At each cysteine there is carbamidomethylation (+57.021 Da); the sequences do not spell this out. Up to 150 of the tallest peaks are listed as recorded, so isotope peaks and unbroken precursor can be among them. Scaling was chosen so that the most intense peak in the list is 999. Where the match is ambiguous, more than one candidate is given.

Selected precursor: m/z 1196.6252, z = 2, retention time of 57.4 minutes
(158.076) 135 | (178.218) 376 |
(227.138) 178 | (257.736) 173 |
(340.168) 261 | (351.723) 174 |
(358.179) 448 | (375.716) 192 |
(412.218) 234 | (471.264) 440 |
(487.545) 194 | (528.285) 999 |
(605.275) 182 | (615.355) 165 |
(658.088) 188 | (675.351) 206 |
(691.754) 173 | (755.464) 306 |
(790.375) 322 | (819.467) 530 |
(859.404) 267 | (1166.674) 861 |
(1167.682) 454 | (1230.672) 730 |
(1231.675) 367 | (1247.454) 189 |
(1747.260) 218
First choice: [Delta:H(2)C(2)]-ISMLGFDSVSVPATAAPM[Oxidation]TITLK
Confidence: very low, 35%
Next best: another sequence or form (medium, 65%)
Precursor neutral mass: 2391.236 Da
Fragment ions: 227.14 b2, 340.17 b3-H2O, 358.18 b3, 412.22 internal PATAA, 471.26 b4, 528.29 b5, 675.35 b6, 755.46 y7-CH4SO, 790.38 b7, 819.47 y7, 859.40 b8-H2O, 1166.67 y12-CH4SO, 1167.68 y12-CH4SO M+1, 1230.67 y12, 1231.68 y12 M+1

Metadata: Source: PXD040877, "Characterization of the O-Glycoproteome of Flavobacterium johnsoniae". Sample: Flavobacterium johnsoniae UW101. Experimental condition: strain: UW101; extract: SDS-PAGE gel bands, trypsin digest. Enzyme used for proteolysis: trypsin. Spectra were acquired on Orbitrap Fusion Lumos.